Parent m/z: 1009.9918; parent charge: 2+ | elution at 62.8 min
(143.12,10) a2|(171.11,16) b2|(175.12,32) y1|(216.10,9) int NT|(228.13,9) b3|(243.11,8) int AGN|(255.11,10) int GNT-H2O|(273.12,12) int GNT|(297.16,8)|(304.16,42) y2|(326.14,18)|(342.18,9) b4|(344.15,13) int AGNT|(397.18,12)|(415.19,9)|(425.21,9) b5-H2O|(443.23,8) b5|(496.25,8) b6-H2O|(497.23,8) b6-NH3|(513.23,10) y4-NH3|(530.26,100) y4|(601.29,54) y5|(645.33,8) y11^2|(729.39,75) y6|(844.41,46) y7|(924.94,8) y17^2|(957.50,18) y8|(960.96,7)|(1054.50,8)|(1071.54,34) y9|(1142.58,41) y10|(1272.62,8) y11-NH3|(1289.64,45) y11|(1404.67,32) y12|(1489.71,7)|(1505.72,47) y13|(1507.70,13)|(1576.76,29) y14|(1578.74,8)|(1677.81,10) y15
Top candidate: VAGNTATDFANIDKAPEER - very strong
Mods: none
Molecular formula: C85H135N25O32
Monoisotopic mass: 2017.9705 Da
Matched intensity: 90%
Backbone bonds with an ion: 16 of 18
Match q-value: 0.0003
Measured neutral mass: 2017.969 Da
Stretches of unproven order: V1-A2, P16-E17

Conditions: Protease for the digest: trypsin. Spectra from Q Exactive HF.